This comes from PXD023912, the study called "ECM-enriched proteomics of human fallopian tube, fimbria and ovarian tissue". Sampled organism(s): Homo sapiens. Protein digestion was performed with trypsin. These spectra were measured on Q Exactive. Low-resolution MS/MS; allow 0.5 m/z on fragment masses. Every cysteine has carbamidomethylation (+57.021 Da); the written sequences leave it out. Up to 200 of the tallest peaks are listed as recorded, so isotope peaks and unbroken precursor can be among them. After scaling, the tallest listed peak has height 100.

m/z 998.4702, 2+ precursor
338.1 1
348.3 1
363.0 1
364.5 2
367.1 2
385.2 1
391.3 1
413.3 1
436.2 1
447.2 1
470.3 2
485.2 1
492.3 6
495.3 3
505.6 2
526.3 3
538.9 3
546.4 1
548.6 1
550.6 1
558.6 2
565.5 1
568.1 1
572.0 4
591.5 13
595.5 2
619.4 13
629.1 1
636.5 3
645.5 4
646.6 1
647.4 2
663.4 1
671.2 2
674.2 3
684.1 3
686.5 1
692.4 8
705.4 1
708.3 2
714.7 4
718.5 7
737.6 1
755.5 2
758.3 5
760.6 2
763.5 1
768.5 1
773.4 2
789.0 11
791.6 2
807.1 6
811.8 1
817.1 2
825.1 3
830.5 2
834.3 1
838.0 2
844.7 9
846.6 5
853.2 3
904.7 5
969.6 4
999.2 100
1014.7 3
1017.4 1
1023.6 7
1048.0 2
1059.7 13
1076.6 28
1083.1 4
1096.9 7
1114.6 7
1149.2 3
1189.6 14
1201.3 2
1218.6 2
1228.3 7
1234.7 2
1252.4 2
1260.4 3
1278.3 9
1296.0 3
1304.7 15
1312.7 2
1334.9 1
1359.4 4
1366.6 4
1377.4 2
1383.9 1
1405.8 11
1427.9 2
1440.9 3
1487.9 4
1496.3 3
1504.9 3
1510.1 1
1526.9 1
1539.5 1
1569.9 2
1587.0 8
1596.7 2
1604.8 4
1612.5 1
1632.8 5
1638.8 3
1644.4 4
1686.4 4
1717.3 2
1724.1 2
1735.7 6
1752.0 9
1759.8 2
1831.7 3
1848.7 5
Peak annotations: y3+ 391.3, y5+ 619.4, y6+ 718.5, y9+ 1076.6, y9++ 538.9, y10+ 1189.6, y10++ 595.5, y11+ 1304.7, y12+ 1405.8, y13+ 1504.9, y15++ 853.2, b4+ 492.3, b5+ 591.5, b6+ 692.4, y7-NH3+ 830.5, y13-NH3+ 1487.9
ID: (carb)-TFAEVTDLDNEVNNMLK [probable]
Modified residues: carbamylation on the N-terminus
Bond coverage: 9 of 16
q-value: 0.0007
Protein's organism: Homo sapiens
Observed mass: 1994.926 Da
Order taken from the database: T1-F2, A3-E4, D9-E11, M15-K17